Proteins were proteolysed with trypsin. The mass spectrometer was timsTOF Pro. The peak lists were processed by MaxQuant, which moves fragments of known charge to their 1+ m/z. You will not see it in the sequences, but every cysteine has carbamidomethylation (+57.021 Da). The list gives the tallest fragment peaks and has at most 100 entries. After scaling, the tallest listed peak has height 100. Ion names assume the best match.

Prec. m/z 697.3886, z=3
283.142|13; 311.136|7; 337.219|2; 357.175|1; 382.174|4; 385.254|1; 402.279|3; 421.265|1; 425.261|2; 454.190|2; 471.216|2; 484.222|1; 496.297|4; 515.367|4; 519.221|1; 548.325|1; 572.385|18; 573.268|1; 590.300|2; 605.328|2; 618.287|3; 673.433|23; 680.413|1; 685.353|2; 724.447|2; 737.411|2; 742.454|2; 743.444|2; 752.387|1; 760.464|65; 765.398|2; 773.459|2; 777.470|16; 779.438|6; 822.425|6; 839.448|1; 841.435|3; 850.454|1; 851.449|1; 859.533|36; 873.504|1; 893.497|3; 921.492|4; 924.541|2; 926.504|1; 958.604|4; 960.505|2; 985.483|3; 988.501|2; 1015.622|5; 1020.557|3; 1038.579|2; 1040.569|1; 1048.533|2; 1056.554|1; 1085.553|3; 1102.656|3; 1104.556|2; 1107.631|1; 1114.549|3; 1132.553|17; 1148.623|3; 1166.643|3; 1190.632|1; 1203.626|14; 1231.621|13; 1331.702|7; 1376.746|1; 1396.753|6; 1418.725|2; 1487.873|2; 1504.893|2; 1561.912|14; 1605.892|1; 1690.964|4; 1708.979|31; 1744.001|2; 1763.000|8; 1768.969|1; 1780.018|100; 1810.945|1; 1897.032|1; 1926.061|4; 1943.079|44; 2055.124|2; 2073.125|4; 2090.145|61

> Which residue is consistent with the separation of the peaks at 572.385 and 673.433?
The gap comes to 101.048. The residue that fits is threonine (T), residue mass 101.048.

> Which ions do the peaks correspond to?
283.142: a2, 311.136: b2, 337.219: y6^2, 382.174: b3, 385.254: y3-17, 402.279: y3, 421.265: y8-18^2, 515.367: y4, 572.385: y5, 673.433: y6, 742.454: y7-18, 743.444: y7-17, 760.464: y7, 841.435: b7, 859.533: y8, 958.604: y9, 960.505: a8, 988.501: b8, 1015.622: y10, 1102.656: y11, 1104.556: a10, 1114.549: b10-18, 1132.553: b10, 1203.626: a11, 1231.621: b11, 1487.873: y14-17, 1504.893: y14, 1561.912: y15, 1690.964: y16-18, 1708.979: y16, 1763.000: y17-17, 1780.018: y17, 1926.061: y18-17, 1943.079: y18, 2090.145: precursor

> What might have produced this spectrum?
1. FYAFGRVFSGVVSTGLKVR - high, 99%

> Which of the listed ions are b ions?
b2, b3, b7, b8, b10 and b11.